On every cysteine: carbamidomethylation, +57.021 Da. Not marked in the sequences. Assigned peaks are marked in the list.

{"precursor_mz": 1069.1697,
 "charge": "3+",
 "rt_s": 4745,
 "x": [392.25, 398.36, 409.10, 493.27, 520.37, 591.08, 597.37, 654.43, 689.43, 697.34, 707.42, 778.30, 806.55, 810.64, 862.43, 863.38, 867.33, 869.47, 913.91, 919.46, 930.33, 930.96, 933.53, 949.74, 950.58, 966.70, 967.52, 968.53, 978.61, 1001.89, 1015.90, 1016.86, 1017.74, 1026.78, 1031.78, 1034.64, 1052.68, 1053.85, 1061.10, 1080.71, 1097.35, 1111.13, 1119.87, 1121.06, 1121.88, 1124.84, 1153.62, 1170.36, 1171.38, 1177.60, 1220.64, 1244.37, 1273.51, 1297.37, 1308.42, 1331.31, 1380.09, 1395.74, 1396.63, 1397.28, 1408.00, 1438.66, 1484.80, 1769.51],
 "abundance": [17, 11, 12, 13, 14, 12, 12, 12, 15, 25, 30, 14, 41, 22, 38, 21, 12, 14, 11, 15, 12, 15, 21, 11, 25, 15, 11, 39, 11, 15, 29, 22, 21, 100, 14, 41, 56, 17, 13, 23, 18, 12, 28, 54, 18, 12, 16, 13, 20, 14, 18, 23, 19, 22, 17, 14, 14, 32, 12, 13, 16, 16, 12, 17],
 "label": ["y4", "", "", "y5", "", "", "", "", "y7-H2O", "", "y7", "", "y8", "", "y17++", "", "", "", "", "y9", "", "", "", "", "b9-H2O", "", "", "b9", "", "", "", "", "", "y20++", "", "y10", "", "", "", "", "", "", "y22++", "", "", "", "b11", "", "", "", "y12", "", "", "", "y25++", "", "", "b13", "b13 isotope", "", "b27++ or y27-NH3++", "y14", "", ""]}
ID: TSDASEYTLGQEISADVFADADIVDVTGTSK 90%
Precursor mass error: +1.2 ppm
Share of listed intensity explained: 40%
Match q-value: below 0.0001
From protein: Large ribosomal subunit protein uL3 (rplC, A0A9X5R3R7)

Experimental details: organism=Cutibacterium granulosum DSM 20700. The protease used was trypsin. Spectra were recorded on Orbitrap Fusion Lumos using CID fragmentation. Fragment m/z values are accurate only to about 0.5.